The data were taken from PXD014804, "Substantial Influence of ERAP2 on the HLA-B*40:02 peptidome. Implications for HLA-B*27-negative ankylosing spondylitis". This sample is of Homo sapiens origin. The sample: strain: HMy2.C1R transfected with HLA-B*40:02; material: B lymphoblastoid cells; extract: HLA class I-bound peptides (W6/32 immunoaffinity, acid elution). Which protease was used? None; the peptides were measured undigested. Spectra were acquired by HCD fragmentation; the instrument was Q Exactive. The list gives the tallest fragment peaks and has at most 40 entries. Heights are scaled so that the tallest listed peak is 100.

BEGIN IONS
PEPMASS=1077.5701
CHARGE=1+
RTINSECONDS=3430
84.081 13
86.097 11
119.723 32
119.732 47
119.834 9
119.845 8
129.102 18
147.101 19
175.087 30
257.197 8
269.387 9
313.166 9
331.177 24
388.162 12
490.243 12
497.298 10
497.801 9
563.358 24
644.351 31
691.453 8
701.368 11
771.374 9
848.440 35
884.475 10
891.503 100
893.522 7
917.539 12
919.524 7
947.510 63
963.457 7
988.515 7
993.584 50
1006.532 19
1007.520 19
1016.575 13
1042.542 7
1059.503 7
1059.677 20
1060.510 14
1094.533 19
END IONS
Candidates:
* GEFRQGLISA 0.90
PTMs: none
Calculated monoisotopic mass: 1076.5615 Da
Matched intensity: 19%
Bond coverage: 3 of 9
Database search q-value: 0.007
Protein: E3 ubiquitin-protein ligase ZNF598 (ZNF598, Q86UK7)
Position in protein: 783-792
Species: Homo sapiens
Observed mass: 1076.563 Da
Identified fragments: 891.503 -> y8; 490.243 -> b4; 86.097 -> imm. L/I; 884.475 -> b8-NH3; 771.374 -> b7-NH3; 988.515 -> b9